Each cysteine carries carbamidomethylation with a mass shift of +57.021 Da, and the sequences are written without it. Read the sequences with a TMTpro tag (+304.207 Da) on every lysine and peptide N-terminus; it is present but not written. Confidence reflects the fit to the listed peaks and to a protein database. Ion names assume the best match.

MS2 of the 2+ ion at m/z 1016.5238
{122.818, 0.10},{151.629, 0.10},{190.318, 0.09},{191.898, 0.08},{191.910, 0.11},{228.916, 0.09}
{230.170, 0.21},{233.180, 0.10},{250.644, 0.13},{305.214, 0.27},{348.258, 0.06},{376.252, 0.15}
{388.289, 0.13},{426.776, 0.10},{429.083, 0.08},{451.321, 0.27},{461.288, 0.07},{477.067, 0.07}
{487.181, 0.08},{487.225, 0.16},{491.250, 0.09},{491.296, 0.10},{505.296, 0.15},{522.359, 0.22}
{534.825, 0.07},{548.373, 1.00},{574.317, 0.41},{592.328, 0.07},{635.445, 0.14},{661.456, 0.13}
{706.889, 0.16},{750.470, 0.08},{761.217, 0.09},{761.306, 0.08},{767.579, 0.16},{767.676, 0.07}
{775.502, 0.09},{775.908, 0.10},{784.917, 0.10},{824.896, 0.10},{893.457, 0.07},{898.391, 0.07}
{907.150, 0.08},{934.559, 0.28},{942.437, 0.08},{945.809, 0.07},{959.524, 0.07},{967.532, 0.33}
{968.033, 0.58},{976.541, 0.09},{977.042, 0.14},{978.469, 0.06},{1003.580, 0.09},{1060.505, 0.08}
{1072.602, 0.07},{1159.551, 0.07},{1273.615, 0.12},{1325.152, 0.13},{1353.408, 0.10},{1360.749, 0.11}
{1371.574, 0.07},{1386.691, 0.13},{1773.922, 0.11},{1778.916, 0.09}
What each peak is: 451.321 = y1 | 548.373 = y2 | 661.456 = y3 | 775.502 = y4 | 1360.749 = y9 | 376.252 = b1 | 505.296 = b2 | 898.391 = b5 | 1371.574 = b9 | 574.317 = b3-H3PO4 | 1060.505 = b7-H3PO4 | 1273.615 = b9-H3PO4 | 1386.691 = b10-H3PO4 | 348.258 = a1 | 967.532 = precursor-H3PO4++ | 305.214 = intact tag | 968.033 = precursor-H3PO4++ 13C
Leading candidate: AES(+79.97)PEMEVNLPK
Estimated probability: 99%
Could also be: -
Modified residues: phosphorylation on S3; Precursor mass error: +4.2 ppm; Share of listed intensity explained: 45%; Cleavages seen: 8 of 11; Protein match: AHNAK nucleoprotein (Ahnak, E9Q616); Protein positions: 891-902; Observed mass: 2031.033 Da; Stretches of unproven order: P4-E5, M6-V8

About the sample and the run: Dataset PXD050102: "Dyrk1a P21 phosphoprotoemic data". Derived from Mus musculus. The sample: material: whole brain; time: postnatal day 21; extract: phosphopeptide immunoaffinity enrichment. The proteins underwent trypsin digestion. Peptides were fragmented with HCD and the spectra were recorded on Orbitrap Fusion.